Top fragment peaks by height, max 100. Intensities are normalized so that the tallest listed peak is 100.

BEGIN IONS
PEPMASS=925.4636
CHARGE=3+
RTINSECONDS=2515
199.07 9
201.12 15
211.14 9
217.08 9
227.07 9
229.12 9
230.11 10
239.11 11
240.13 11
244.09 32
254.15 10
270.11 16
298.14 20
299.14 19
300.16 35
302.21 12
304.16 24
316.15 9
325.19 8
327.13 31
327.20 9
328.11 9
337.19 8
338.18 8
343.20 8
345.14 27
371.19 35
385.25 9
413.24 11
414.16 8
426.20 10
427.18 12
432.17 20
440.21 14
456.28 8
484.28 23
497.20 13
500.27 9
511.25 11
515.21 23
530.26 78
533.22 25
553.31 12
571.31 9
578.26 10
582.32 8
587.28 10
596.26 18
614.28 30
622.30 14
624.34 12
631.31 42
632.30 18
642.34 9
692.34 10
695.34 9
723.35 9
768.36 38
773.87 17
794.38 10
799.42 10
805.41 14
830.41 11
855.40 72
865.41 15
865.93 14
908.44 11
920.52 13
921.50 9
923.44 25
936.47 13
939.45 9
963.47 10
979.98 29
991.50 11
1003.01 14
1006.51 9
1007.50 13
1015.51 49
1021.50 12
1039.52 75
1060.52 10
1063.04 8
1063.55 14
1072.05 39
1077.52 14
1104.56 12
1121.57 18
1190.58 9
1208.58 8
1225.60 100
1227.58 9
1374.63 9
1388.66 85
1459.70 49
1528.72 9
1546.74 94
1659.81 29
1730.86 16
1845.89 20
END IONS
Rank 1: STQDTVIALDALSAYWIASHTPEER (0.99)
PTMs: none | Matched intensity: 72% | Precursor neutral mass: 2773.369 Da | Stretches of unproven order: S1-D4, I17-A18, P22-E23, E24-R25
Peak assignments: 304.16 (y2), 530.26 (y4), 631.31 (y5), 768.36 (y6), 855.40 (y7), 1039.52 (y9), 1225.60 (y10), 1388.66 (y11), 1459.70 (y12), 1546.74 (y13), 773.87 (y13 2+), 1659.81 (y14), 830.41 (y14 2+), 1730.86 (y15), 865.93 (y15 2+), 1845.89 (y16), 923.44 (y16 2+), 979.98 (y17 2+), 1015.51 (y18 2+), 1072.05 (y19 2+), 1121.57 (y20 2+), 432.17 (b4), 533.22 (b5), 632.30 (b6), 1021.50 (y9-H2O), 511.25 (y9-H2O 2+), 1208.58 (y10-NH3), 1528.72 (y13-H2O), 1006.51 (y18-H2O 2+), 1063.04 (y19-H2O 2+), 299.14 (b3-H2O), 414.16 (b4-H2O), 515.21 (b5-H2O), 614.28 (b6-H2O), 1227.58 (b23-NH3 2+), 199.07 (internal DT-H2O), 201.12 (internal TV), 217.08 (internal DT), 229.12 (internal LD), 230.11 (internal TQ), 239.11 (internal HT), 244.09 (internal QD), 298.14 (internal DTV-H2O), 300.16 (internal ALD), 316.15 (internal DTV), 327.13 (internal TQD-H2O), 343.20 (internal ALSA), 345.14 (internal TQD), 371.19 (internal ALDA), 385.25 (internal TVIA), 413.24 (internal IALD)

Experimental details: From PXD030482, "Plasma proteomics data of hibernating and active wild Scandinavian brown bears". Taxonomy: Ursus arctos arctos. Plasma proteomics of wild subadult Scandinavian brown bears sampled during hibernation (winter) and in the active state (summer). Paired winter and summer samples from the same bears allow identification of proteins linked to hibernation physiology. The sample was digested using trypsin. Instrument: Q Exactive HF (fragmentation by HCD).